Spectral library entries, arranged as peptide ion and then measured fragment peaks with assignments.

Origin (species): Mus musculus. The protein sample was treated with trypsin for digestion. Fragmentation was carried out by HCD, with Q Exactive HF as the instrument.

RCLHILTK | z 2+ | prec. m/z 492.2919
101.108: 36 imm K, 102.055: 56, 110.072: 49 imm H, 120.081: 115, 126.055: 157
129.102: 490 y1-H2O, 130.086: 340 y1-NH3, 136.076: 39, 142.069: 63, 147.113: 559 y1
167.118: 73, 169.134: 471, 187.108: 34, 195.113: 107, 197.129: 248
212.140: 46, 215.138: 33, 220.108: 61, 230.150: 157 y2-H2O, 248.160: 615 y2
279.128: 28, 284.161: 59, 294.181: 181, 307.122: 68, 330.166: 139
347.192: 33, 361.245: 100 y3, 363.204: 37, 381.214: 75, 395.189: 41
413.203: 154, 419.239: 36 b7^2, 429.235: 52, 434.762: 87, 443.251: 62
443.766: 976, 474.330: 115 y4, 482.261: 35 a4, 483.294: 55 prec-H2O^2, 498.293: 79
508.278: 41, 510.257: 230 b4, 526.288: 308, 544.300: 28, 563.268: 37
595.346: 150 a5, 603.372: 57, 605.329: 37 b5-H2O, 611.385: 35 y5, 623.341: 588 b5
636.280: 49, 639.373: 167, 640.366: 39, 676.353: 54, 690.404: 741
708.432: 97 a6, 736.425: 330 b6, 740.422: 49, 789.472: 397, 819.464: 65 b7-H2O
837.477: 71 b7, 855.483: 38, 868.515: 59, 886.526: 999
Confidence: fairly confident, 90%

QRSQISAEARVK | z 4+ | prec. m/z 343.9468
102.055: 326 imm E, 110.071: 656, 126.092: 248, 129.103: 999 y1-H2O, 130.086: 604 y1-NH3
131.082: 873, 147.113: 732 y1, 159.077: 294, 173.092: 159, 173.129: 294
181.335: 150, 197.129: 855, 206.471: 180, 214.112: 301, 214.135: 473
223.171: 181, 258.147: 162, 276.152: 663, 286.152: 149, 286.660: 230
301.939: 195, 308.199: 214, 337.542: 767, 338.210: 179, 358.725: 274
362.026: 297, 372.198: 245 b3, 380.720: 916 y7^2, 394.246: 386, 394.741: 195
415.232: 222, 445.287: 368, 473.322: 684 y4, 483.232: 780 b4-NH3, 500.264: 373 b4
602.362: 889 y5, 603.356: 153, 673.400: 194 y6, 760.434: 331 y7, 812.978: 168
1198.469: 190
Confidence: confident, 99%

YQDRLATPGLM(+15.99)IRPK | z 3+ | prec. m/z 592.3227
101.072: 66 imm Q, 110.072: 273, 120.081: 111, 129.103: 272 y1-H2O, 130.087: 118 y1-NH3
136.076: 745 imm Y, 147.113: 189 y1, 155.081: 143 internal PG, 181.097: 125, 200.141: 58
244.166: 137 y2, 292.130: 71 b2, 324.680: 58, 330.696: 80 y5^2, 334.180: 62
360.195: 136, 374.194: 82 b6^2, 387.242: 66 y6^2, 400.278: 84, 402.208: 88
410.724: 60, 415.714: 63 b7-H2O^2, 432.278: 301 y8-CH4SO^2, 464.277: 999 y8^2, 492.755: 60 b9-H2O^2
501.755: 87 b9^2, 513.353: 260 y4, 528.298: 62, 557.315: 68, 559.635: 65
565.321: 58, 571.001: 58, 571.335: 75, 577.348: 83, 583.344: 110
584.314: 72, 586.327: 61 prec-H2O^3, 596.390: 221 y5-CH4SO, 629.342: 59, 642.827: 59
660.388: 360 y5, 676.344: 78 b5, 709.476: 88 y6-CH4SO, 710.437: 71, 719.385: 92 a6
734.407: 72, 742.424: 138 y13^2, 747.379: 362 b6, 758.384: 75, 766.507: 205
773.474: 116 y6, 774.465: 91, 804.407: 248, 806.452: 98 y14^2, 820.433: 202 a7
830.481: 262, 831.509: 143, 848.427: 783 b7, 863.550: 320 y8-CH4SO, 899.514: 61
900.505: 131, 927.547: 450 y8, 1002.506: 313 b9, 1116.597: 60
Confidence: fairly confident, 90%